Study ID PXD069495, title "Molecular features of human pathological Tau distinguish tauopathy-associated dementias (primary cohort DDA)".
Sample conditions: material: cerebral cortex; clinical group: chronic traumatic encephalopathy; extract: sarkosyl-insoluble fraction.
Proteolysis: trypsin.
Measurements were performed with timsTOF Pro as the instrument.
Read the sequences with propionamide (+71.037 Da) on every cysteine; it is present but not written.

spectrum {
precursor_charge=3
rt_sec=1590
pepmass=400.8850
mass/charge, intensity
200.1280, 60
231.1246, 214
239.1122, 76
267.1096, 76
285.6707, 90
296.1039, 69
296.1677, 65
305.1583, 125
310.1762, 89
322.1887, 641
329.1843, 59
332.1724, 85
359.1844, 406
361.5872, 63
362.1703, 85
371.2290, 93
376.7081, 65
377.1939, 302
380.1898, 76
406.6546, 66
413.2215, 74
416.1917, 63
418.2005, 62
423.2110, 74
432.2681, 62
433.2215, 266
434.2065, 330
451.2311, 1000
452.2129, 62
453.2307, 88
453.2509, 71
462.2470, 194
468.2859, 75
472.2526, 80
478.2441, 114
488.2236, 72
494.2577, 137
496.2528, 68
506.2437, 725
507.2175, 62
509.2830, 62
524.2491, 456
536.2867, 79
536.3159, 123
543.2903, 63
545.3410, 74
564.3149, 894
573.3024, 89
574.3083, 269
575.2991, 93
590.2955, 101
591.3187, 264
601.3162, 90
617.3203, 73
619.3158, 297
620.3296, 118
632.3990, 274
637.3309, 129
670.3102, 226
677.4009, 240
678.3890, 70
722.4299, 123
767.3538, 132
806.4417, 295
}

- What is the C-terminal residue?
  The residue is arginine (R).

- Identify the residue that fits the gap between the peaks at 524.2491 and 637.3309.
  Observed 113.0818, residue mass 113.0841, matched to leucine or isoleucine (L/I).

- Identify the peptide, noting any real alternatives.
  EKHELIEFR
Match confidence: 0.99

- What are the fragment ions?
  y2	322.1887
y3	451.2311
y4	564.3149
y5	677.4009
y6	806.4417
y7^2+	472.2526
b4	524.2491
b5	637.3309
y2-17	305.1583
y3-18	433.2215
y3-17	434.2065
b3-18	377.1939
b4-17	507.2175
b5-18	619.3158
a4	496.2528
HE-28 internal	239.1122
HE internal	267.1096

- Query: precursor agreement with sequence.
  By calculation the m/z is 400.8839, which means an error of +2.7 ppm.

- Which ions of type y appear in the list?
  y2, y3, y4, y5, y6 and y7.

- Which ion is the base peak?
  The ion y3 gives the peak at m/z 451.2311; it corresponds to the last 3 residues (EFR), charge 1+.

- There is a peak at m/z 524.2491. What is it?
  The ion b4 gives the peak at m/z 524.2491; it corresponds to the first 4 residues (EKHE), charge 1+.